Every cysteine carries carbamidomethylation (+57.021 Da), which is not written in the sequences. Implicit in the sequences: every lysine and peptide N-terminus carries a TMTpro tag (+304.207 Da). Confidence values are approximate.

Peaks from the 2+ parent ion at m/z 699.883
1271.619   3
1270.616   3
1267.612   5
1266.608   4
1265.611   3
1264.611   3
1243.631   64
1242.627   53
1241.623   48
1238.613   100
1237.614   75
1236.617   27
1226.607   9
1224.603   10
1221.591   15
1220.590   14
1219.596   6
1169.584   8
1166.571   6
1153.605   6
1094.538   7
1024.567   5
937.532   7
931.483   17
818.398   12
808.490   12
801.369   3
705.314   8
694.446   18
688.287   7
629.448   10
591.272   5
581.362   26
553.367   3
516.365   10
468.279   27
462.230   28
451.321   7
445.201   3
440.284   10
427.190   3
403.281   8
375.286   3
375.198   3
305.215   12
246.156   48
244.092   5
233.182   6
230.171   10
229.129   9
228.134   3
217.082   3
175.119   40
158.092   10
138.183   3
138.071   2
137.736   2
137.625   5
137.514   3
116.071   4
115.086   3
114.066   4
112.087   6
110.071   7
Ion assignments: 175.119 (y(1) +R); 246.156 (y(2) +A); 375.198 (y(3) +E); 462.230 (y(4) +S); 591.272 (y(5) +E); 705.314 (y(6) +N); 818.398 (y(7) +L); 931.483 (y(8) +I); 468.279 (b(1) +Y); 581.362 (b(2) +I); 694.446 (b(3) +L); 808.490 (b(4) +N); 937.532 (b(5) +E); 1024.567 (b(6) +S); 1153.605 (b(7) +E); 158.092 (y(1)-NH3); 229.129 (y(2)-NH3); 445.201 (y(4)-NH3); 688.287 (y(6)-NH3); 801.369 (y(7)-NH3); 440.284 (a(1)); 553.367 (a(2)); 112.087 (imm(R-NH3)); 305.215 (cleaved tag)
Putative peptide: YILNESEAR
Confidence: 99%
Mods: only the fixed ones
Calculated monoisotopic mass: 1397.7475 Da
Explained intensity: 37%
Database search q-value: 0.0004
Protein: Transcription factor IIIB 90 kDa subunit (BRF1, Q92994)
Taxon: Homo sapiens
Measured neutral mass: 1397.751 Da
Residues whose order the peaks leave open: none

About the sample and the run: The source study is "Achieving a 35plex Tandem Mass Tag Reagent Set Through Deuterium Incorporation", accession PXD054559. The origin of the sample is Homo sapiens. Enzyme: trypsin. Fragmentation was carried out by HCD.